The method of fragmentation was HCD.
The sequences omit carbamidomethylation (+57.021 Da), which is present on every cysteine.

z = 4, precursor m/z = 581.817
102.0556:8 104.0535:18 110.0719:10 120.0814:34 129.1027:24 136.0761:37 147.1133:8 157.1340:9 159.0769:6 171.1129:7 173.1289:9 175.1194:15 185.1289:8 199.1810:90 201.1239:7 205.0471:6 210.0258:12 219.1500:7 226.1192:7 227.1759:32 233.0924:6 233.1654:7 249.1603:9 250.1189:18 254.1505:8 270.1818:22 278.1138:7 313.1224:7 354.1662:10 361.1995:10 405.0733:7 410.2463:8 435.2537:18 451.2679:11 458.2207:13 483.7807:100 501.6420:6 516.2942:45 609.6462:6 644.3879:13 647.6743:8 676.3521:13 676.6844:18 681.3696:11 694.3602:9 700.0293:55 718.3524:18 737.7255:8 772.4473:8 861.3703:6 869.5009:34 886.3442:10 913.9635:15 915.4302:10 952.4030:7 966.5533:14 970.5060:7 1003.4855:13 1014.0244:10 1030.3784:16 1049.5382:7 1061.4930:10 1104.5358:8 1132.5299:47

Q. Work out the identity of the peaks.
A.
y4+	516.29
y5+	644.39
y6+	772.45
y7+	869.50
y7++	435.25
y8+	966.55
y8++	483.78
y11++	694.36
y15++	913.96
y15+++	609.65
y16++	970.51
y17++	1014.02
y17+++	676.35
y18++	1049.54
y18+++	700.03
y19+++	737.73
b2+	227.18
a2+	199.18
int(IA-CO)	157.13
int(AS)	159.08
int(SL-CO)	173.13
int(IA)	185.13
int(SL)	201.12
int(PQ)	226.12
int(PPQK)	451.27
imm(E)	102.06
imm(F)	120.08
imm(Y)	136.08
y17+++ M+1	676.68

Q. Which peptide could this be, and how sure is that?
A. IIASLADRPYEEPPQKPPRF
Conf.: confident
Could also be: none close

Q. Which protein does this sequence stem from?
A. Ankyrin repeat and SAM domain-containing protein 1A (ANKS1A, Q92625), residues 825 to 844.

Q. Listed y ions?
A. y4, y5, y6, y7, y8, y11, y15, y16, y17, y18 and y19.

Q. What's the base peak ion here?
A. What appears at m/z 483.7807 is y8++, namely the last 8 residues (PPQKPPRF), charge 2+.